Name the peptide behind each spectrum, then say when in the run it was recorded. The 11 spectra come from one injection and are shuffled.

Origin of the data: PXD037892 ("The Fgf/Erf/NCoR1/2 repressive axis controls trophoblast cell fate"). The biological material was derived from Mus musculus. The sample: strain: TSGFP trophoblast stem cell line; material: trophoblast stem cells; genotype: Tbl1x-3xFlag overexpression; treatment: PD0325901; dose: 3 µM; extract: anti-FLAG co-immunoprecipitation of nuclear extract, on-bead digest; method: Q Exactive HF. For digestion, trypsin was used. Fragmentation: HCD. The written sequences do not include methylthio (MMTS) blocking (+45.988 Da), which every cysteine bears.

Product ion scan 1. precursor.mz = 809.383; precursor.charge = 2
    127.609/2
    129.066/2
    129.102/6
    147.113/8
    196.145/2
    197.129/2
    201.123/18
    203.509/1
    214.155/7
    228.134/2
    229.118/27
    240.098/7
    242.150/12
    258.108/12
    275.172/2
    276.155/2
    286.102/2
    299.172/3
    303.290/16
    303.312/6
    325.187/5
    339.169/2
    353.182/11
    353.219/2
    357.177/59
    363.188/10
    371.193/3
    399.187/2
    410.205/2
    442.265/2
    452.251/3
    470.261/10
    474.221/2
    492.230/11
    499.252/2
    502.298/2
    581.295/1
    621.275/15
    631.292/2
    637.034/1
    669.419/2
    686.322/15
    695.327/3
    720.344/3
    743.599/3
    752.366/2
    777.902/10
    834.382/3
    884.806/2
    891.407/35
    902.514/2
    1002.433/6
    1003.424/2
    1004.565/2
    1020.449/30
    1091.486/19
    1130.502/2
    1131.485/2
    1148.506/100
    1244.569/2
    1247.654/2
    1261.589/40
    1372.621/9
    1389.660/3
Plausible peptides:
1. VEQLGAEGNVEESQ(deam)K - 95%
Peaks accounted for: 129.066 [internal GA], 129.102 [y1-H2O], 147.113 [y1], 201.123 [a2], 214.155 [internal QL-CO], 229.118 [b2], 240.098 [internal EQ-H2O], 242.150 [internal QL], 258.108 [internal EQ], 276.155 [y2], 299.172 [internal QLG], 339.169 [b3-H2O], 353.182 [internal EQL-H2O], 357.177 [b3], 363.188 [y3], 371.193 [internal EQL], 442.265 [a4], 452.251 [b4-H2O], 470.261 [b4], 474.221 [y4-H2O], 492.230 [y4], 581.295 [b6-NH3], 621.275 [y5], 686.322 [y13-H2O 2+], 695.327 [y13 2+], 720.344 [y6], 834.382 [y7], 891.407 [y8], 1002.433 [y9-H2O], 1003.424 [y9-NH3], 1020.449 [y9], 1091.486 [y10], 1130.502 [y11-H2O], 1131.485 [y11-NH3], 1148.506 [y11], 1244.569 [y12-NH3], 1261.589 [y12], 1372.621 [y13-NH3], 1389.660 [y13]
Retention time: 60.8 min

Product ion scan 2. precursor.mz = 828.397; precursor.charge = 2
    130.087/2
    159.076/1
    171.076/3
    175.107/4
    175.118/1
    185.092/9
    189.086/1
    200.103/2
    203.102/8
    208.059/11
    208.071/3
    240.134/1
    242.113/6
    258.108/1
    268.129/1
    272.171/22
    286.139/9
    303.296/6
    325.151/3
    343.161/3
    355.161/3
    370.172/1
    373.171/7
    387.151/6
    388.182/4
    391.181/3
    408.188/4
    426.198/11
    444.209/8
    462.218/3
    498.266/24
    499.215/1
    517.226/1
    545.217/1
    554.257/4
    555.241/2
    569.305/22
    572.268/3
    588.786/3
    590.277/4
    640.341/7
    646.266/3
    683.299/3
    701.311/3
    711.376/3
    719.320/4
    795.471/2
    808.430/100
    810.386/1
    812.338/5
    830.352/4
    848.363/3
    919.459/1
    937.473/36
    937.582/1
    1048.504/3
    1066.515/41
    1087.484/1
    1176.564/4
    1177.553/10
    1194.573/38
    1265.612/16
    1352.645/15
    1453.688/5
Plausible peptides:
1. TTTSAQEEPAAAPEPR - 99%
Peaks accounted for: 159.076 [internal SA], 171.076 [internal TS-H2O], 175.107 [a2], 175.118 [y1], 185.092 [b2-H2O], 189.086 [internal TS], 200.103 [internal AQ], 203.102 [b2], 240.134 [internal PAA], 258.108 [internal QE], 272.171 [y2], 286.139 [b3-H2O], 373.171 [b4-H2O], 387.151 [internal QEE], 388.182 [internal TSAQ], 391.181 [b4], 444.209 [b5-H2O], 462.218 [b5], 498.266 [y4], 569.305 [y5], 572.268 [b6-H2O], 588.786 [y11-H2O 2+], 590.277 [b6], 640.341 [y6], 701.311 [b7-H2O], 711.376 [y7], 719.320 [b7], 808.430 [y8], 830.352 [b8-H2O], 848.363 [b8], 919.459 [y9-H2O], 937.473 [y9], 1048.504 [y10-H2O], 1066.515 [y10], 1087.484 [b11], 1176.564 [y11-H2O], 1177.553 [y11-NH3], 1194.573 [y11], 1265.612 [y12], 1352.645 [y13], 1453.688 [y14]
Retention time: 47.2 min

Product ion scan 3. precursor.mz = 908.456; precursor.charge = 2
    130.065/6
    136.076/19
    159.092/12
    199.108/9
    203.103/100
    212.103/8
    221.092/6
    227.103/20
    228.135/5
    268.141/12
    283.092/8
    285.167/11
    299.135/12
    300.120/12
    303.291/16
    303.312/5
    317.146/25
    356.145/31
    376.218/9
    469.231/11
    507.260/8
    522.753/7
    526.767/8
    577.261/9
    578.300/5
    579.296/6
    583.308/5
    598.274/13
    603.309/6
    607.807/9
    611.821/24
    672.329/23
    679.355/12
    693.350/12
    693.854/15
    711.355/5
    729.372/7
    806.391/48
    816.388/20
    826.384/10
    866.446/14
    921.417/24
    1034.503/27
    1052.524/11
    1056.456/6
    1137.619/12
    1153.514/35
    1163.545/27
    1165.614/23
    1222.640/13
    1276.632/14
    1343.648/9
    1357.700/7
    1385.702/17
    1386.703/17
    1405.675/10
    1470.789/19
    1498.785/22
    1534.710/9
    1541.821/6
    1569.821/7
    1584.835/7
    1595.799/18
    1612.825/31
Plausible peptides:
1. LAPEELELDPMAMTQK - 90%
Peaks accounted for: 356.145 [internal PEE], 376.218 [y3], 469.231 [internal PEEL], 507.260 [y4], 578.300 [y5], 598.274 [internal PEELE], 711.355 [internal PEELEL], 806.391 [y7], 816.388 [y14 2+], 921.417 [y8], 1034.503 [y9], 1163.545 [y10], 1276.632 [y11], 1405.675 [y12], 1534.710 [y13]
Retention time: 145.2 min

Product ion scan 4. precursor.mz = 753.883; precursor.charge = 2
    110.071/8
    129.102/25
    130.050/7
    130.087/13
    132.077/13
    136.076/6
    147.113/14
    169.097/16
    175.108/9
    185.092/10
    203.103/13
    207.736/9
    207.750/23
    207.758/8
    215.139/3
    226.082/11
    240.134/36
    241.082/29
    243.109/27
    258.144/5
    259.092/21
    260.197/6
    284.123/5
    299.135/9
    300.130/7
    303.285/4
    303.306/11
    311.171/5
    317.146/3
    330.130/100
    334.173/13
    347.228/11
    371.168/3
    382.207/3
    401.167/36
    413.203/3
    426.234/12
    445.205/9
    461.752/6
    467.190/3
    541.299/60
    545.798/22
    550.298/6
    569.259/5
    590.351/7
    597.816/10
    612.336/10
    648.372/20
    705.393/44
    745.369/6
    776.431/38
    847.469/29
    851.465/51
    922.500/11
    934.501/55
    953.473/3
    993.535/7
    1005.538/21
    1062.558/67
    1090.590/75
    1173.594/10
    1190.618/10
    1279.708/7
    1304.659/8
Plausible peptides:
1. TTNQGASAAGPGFSLK - 99%
Peaks accounted for: 129.102 [y1-H2O], 130.087 [y1-NH3], 147.113 [y1], 175.108 [a2], 185.092 [b2-H2O], 203.103 [b2], 260.197 [y2], 299.135 [b3-H2O], 300.130 [internal NQG], 317.146 [b3], 347.228 [y3], 371.168 [internal NQGA], 445.205 [b4], 648.372 [y6], 705.393 [y7], 745.369 [p-NH3 2+], 776.431 [y8], 847.469 [y9], 934.501 [y10], 1005.538 [y11], 1062.558 [y12], 1173.594 [y13-NH3], 1190.618 [y13], 1304.659 [y14]
Retention time: 76.5 min

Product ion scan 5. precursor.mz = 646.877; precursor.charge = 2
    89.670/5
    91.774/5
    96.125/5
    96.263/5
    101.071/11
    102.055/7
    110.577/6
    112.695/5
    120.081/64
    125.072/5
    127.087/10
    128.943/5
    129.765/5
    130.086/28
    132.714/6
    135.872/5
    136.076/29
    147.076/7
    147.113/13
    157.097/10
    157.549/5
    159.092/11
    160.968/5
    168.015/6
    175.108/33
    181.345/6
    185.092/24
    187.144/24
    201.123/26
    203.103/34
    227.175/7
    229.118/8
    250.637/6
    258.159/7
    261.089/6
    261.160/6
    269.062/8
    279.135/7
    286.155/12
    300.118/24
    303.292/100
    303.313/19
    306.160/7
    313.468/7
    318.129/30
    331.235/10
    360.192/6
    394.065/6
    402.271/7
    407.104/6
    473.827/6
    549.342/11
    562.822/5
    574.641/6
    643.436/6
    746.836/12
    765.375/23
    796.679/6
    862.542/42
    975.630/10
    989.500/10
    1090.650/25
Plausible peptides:
1. TTDISLIFAALK - 99%
Peaks accounted for: 120.081 [immonium F], 130.086 [y1-NH3], 147.113 [y1], 175.108 [a2], 185.092 [b2-H2O], 201.123 [internal IS], 203.103 [b2], 227.175 [internal LI], 229.118 [internal DI], 261.160 [internal IF], 300.118 [b3-H2O], 318.129 [b3], 331.235 [y3], 402.271 [y4], 549.342 [y5], 862.542 [y8], 975.630 [y9], 1090.650 [y10]
Retention time: 173.5 min

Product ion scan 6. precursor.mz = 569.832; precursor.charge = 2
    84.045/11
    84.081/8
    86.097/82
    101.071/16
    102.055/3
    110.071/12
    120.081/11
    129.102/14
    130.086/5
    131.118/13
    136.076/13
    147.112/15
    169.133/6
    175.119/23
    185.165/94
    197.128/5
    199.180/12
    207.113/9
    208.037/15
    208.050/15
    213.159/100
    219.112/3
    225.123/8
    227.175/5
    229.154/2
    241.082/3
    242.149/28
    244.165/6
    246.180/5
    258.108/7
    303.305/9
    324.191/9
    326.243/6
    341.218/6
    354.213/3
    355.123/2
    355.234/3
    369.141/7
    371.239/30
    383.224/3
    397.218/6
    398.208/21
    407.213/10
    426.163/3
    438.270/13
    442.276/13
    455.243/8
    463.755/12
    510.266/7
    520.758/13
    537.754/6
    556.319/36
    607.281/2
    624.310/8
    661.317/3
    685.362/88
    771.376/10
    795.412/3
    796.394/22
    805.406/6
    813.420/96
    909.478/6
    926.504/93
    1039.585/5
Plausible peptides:
1. VLLQENAPVR - 99%
Peaks accounted for: 84.045 [immonium E-H2O], 86.097 [immonium L/I], 101.071 [immonium Q], 102.055 [immonium E], 169.133 [internal PV-CO], 175.119 [y1], 185.165 [a2], 197.128 [internal PV], 199.180 [internal LL-CO], 213.159 [b2], 227.175 [internal LL], 242.149 [internal LQ], 258.108 [internal QE], 326.243 [b3], 354.213 [y3-NH3], 355.234 [internal LLQ], 371.239 [y3], 398.208 [y7-H2O 2+], 407.213 [y7 2+], 442.276 [y4], 455.243 [y8-NH3 2+], 463.755 [y8 2+], 556.319 [y5], 685.362 [y6], 795.412 [y7-H2O], 796.394 [y7-NH3], 813.420 [y7], 909.478 [y8-NH3], 926.504 [y8], 1039.585 [y9]
Retention time: 70.2 min

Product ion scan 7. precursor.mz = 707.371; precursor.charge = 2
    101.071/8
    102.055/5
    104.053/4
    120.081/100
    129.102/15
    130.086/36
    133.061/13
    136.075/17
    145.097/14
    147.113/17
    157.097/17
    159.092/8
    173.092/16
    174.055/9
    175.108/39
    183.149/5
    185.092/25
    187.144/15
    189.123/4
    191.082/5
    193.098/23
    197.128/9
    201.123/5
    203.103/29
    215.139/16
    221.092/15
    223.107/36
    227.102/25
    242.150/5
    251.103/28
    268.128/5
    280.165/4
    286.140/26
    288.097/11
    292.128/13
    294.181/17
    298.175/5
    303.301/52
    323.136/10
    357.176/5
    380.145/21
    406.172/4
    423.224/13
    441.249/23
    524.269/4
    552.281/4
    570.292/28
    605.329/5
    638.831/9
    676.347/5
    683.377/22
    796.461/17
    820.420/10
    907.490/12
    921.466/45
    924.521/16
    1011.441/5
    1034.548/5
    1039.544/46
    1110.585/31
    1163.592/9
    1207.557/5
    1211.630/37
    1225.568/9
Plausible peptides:
1. TTTADQLLEFFK - 90%
Peaks accounted for: 101.071 [immonium Q], 102.055 [immonium E], 120.081 [immonium F], 129.102 [y1-H2O], 130.086 [y1-NH3], 145.097 [internal TA-CO], 147.113 [y1], 173.092 [internal TA], 175.108 [a2], 185.092 [b2-H2O], 203.103 [b2], 242.150 [internal QL], 286.140 [b3-H2O], 294.181 [y2], 357.176 [b4-H2O], 441.249 [y3], 552.281 [y4-H2O], 570.292 [y4], 683.377 [y5], 796.461 [y6], 907.490 [y7-NH3], 924.521 [y7], 1039.544 [y8], 1110.585 [y9], 1211.630 [y10]
Retention time: 169.5 min

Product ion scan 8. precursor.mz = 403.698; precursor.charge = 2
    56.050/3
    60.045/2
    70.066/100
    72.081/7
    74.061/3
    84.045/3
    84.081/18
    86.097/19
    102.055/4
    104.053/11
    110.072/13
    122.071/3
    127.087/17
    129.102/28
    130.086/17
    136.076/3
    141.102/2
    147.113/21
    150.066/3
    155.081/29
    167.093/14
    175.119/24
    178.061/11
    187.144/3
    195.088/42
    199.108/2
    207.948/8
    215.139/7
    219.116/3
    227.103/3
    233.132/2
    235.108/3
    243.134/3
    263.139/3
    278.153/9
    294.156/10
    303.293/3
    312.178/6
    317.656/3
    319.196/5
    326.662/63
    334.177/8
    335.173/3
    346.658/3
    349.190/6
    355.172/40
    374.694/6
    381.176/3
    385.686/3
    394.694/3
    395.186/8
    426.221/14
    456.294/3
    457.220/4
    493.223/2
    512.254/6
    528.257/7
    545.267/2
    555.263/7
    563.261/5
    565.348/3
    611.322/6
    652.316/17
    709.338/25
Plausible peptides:
1. PGPENHR - 99%
Peaks accounted for: 70.066 [immonium P], 84.045 [immonium E-H2O], 102.055 [immonium E], 110.072 [immonium H], 127.087 [a2], 155.081 [b2], 175.119 [y1], 199.108 [internal PE-CO], 227.103 [internal PE], 312.178 [y2], 317.656 [y5-H2O 2+], 326.662 [y5 2+], 346.658 [y6-NH3 2+], 355.172 [y6 2+], 381.176 [b4], 394.694 [p-H2O 2+], 395.186 [p-NH3 2+], 426.221 [y3], 555.263 [y4], 652.316 [y5], 709.338 [y6]
Retention time: 35.4 min

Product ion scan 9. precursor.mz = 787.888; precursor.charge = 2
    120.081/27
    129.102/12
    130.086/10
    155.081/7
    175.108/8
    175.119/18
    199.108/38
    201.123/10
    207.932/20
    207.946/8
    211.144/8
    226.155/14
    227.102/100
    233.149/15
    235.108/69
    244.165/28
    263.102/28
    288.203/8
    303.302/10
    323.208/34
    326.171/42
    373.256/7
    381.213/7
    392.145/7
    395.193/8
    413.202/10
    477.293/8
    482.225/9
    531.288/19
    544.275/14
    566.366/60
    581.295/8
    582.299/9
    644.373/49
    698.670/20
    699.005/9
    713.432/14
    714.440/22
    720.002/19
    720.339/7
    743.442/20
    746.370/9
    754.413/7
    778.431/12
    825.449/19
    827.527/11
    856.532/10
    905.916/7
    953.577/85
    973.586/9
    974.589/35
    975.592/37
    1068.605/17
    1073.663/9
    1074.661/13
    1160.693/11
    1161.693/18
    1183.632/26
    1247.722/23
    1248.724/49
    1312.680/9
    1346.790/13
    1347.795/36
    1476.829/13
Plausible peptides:
1. DFEDDPLVLNEIR - 99%
Peaks accounted for: 120.081 [immonium F], 175.119 [y1], 235.108 [a2], 263.102 [b2], 288.203 [y2], 326.171 [internal DPL], 392.145 [b3], 477.293 [y8 2+], 531.288 [y4], 644.373 [y5], 743.442 [y6], 856.532 [y7], 953.577 [y8], 1068.605 [y9], 1183.632 [y10], 1312.680 [y11]
Retention time: 156.6 min

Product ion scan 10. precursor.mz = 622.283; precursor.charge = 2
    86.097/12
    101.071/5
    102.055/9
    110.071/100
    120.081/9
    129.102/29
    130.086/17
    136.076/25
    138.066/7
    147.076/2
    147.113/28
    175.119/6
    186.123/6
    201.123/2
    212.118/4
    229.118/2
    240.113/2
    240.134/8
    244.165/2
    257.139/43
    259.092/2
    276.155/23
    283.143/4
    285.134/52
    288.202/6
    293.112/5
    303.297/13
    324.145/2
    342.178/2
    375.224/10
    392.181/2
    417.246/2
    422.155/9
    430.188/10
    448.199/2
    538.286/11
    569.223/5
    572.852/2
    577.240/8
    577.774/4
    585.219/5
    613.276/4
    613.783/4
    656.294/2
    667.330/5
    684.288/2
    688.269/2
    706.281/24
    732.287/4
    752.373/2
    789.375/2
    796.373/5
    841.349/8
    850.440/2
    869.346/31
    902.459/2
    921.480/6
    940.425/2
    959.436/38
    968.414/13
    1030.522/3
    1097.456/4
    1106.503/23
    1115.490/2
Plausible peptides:
1. HFYEEYVEK - 99%
Peaks accounted for: 102.055 [immonium E], 110.071 [immonium H], 120.081 [immonium F], 129.102 [y1-H2O], 130.086 [y1-NH3], 136.076 [immonium Y], 147.113 [y1], 201.123 [internal VE-CO], 229.118 [internal VE], 257.139 [a2], 259.092 [internal EE], 276.155 [y2], 285.134 [b2], 293.112 [internal YE], 375.224 [y3], 392.181 [internal EYV], 422.155 [internal YEE], 430.188 [b3-H2O], 448.199 [b3], 538.286 [y4], 569.223 [internal FYEE], 577.240 [b4], 585.219 [internal YEEY], 613.276 [p-H2O 2+], 613.783 [p-H2O 2+ isotope], 667.330 [y5], 688.269 [b5-H2O], 706.281 [b5], 796.373 [y6], 841.349 [a6], 869.346 [b6], 940.425 [a7], 959.436 [y7], 968.414 [b7], 1097.456 [b8], 1106.503 [y8]
Retention time: 67.8 min

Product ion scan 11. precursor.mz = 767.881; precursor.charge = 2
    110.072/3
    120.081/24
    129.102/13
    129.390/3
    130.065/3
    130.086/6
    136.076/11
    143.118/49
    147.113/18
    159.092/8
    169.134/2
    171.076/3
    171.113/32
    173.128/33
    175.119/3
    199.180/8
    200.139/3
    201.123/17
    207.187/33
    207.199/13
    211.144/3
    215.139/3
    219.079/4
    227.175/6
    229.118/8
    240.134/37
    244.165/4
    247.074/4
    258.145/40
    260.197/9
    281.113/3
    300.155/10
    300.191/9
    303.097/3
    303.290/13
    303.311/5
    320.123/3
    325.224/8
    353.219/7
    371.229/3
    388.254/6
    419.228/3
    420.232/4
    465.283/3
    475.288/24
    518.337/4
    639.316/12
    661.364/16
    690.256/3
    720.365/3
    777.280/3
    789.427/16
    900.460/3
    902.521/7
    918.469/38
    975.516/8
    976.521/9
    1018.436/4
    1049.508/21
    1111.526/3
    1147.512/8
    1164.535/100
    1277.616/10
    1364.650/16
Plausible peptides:
1. GISLN(deam)MEQWSQLK - 99%
Peaks accounted for: 129.102 [y1-H2O], 130.086 [y1-NH3], 143.118 [a2], 147.113 [y1], 159.092 [immonium W], 171.113 [b2], 173.128 [internal IS-CO], 201.123 [internal IS], 219.079 [internal N(deam)M-CO], 229.118 [internal LN(deam)], 240.134 [b3-H2O], 247.074 [internal N(deam)M], 258.145 [b3], 260.197 [y2], 353.219 [b4-H2O], 371.229 [b4], 388.254 [y3], 475.288 [y4], 639.316 [y10 2+], 661.364 [y5], 789.427 [y6], 900.460 [y7-H2O], 918.469 [y7], 1049.508 [y8], 1147.512 [b10], 1164.535 [y9], 1277.616 [y10], 1364.650 [y11]
Retention time: 153.0 min